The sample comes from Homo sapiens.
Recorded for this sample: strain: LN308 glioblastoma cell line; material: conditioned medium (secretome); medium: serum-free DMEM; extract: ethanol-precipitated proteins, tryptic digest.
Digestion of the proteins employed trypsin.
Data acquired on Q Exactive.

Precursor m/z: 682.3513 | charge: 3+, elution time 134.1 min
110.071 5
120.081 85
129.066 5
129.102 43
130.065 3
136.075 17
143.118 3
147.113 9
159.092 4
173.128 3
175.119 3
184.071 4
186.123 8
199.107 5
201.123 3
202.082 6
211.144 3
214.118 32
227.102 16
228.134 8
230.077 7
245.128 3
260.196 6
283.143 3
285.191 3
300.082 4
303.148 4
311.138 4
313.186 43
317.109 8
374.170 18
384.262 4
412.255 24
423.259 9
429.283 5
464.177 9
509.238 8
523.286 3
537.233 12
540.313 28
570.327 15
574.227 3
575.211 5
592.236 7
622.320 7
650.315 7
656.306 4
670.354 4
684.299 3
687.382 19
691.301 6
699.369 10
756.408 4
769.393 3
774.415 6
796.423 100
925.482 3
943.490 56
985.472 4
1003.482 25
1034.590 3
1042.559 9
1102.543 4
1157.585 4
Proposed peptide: [Carbamidomethyl]-VGVVQFSNDVFPEFYLK
Certainty: moderate
Precursor neutral mass: 2044.032 Da
Explained peaks: imm(F) at 120.08; a1 at 129.10; imm(Y) at 136.08; y1 at 147.11; internal SN-H2O at 184.07; a2 at 186.12; internal PE-CO at 199.11; internal SN at 202.08; b2 at 214.12; internal PE at 227.10; internal VQ at 228.13; internal ND at 230.08; internal FP at 245.13; y2 at 260.20; internal FY-CO at 283.14; a3 at 285.19; internal FY at 311.14; b3 at 313.19; internal SND at 317.11; internal FPE at 374.17; a4 at 384.26; b4 at 412.26; y3 at 423.26; internal FSND at 464.18; b5-NH3 at 523.29; internal PEFY at 537.23; b5 at 540.31; y4 at 570.33; internal PEFYL at 650.32; b6-NH3 at 670.35; b6 at 687.38; y5 at 699.37; b7-H2O at 756.41; b7 at 774.42; y6 at 796.42; y7-H2O at 925.48; y7 at 943.49; b9-H2O at 985.47; b9 at 1003.48; y8 at 1042.56; b10 at 1102.54; y9 at 1157.59